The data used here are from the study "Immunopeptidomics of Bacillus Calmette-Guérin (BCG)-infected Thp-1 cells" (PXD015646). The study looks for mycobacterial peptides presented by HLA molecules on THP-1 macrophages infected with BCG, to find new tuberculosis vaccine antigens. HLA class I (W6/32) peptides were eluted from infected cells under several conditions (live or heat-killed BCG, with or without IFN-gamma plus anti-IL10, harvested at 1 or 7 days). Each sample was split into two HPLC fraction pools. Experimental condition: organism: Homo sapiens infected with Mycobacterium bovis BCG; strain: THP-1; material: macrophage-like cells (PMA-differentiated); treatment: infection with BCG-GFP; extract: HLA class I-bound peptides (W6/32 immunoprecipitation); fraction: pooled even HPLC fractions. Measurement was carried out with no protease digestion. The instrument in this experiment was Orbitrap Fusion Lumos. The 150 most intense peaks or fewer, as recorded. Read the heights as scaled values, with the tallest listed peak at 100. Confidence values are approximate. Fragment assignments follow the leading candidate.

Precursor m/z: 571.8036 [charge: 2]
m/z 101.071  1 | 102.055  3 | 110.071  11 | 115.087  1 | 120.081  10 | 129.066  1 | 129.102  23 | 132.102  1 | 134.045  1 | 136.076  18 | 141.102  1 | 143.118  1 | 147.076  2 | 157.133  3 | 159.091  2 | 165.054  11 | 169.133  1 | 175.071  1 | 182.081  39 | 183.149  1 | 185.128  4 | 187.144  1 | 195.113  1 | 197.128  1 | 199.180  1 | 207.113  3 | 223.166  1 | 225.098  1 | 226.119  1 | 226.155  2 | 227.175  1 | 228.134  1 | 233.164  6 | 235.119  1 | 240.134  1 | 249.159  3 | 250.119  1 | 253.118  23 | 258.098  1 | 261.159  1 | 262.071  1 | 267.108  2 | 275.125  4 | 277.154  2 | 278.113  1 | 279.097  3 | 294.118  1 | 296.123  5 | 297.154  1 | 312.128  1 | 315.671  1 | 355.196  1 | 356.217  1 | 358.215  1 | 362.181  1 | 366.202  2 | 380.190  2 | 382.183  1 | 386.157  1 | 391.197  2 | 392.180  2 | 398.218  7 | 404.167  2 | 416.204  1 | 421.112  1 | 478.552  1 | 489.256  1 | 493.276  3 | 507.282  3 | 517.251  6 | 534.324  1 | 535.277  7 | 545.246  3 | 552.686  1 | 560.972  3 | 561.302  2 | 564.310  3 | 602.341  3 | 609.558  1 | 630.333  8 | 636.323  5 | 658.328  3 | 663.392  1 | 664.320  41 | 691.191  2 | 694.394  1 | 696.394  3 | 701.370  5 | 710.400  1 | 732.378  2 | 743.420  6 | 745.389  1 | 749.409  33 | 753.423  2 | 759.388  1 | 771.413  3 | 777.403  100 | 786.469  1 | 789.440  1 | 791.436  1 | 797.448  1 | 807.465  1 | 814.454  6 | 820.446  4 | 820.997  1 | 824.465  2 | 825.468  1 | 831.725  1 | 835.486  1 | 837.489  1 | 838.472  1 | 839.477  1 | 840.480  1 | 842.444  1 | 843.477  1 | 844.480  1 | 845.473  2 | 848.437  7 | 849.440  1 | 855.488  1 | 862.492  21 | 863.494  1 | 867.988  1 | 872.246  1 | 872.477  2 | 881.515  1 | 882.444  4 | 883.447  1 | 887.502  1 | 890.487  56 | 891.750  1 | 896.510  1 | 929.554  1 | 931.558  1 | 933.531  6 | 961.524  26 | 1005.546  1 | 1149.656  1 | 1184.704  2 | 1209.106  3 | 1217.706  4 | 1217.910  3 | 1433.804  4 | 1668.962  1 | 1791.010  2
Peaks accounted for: {"182.081": "y1 +Y", "253.118": "y2 +A", "366.202": "y3 +L", "745.389": "y6 +HEL", "882.444": "y7 +H", "261.159": "b2 +FI", "398.218": "b3 +H", "535.277": "b4 +H", "664.320": "b5 +E", "777.403": "b6 +L", "890.487": "b7 +L", "961.524": "b8 +A", "759.388": "b6-H2O", "872.477": "b7-H2O", "233.164": "a2", "507.282": "a4", "636.323": "a5", "749.409": "a6", "862.492": "a7", "933.531": "a8", "157.133": "int LA-CO", "185.128": "int LA", "199.180": "int LL-CO", "227.175": "int LL", "267.108": "int HE", "275.125": "int HH", "356.217": "int ELL", "362.181": "int HEL-H2O", "380.190": "int HEL", "386.157": "int HHE-H2O", "404.167": "int HHE", "493.276": "int HELL", "517.251": "int IHHE", "102.055": "imm(E)", "110.071": "imm(H)", "120.081": "imm(F)", "136.076": "imm(Y)", "863.494": "a7 iso1", "883.447": "y7 iso1"}
Candidates, best first:
1. FIHHELLAY, probability 99%
Modifications: none
Molecular formula: C56H79N13O13
Precursor mass error: +0.5 ppm
Bond coverage: 7 of 8
Protein match: Dynamin-2 (DNM2, P50570)
Protein positions: 690-698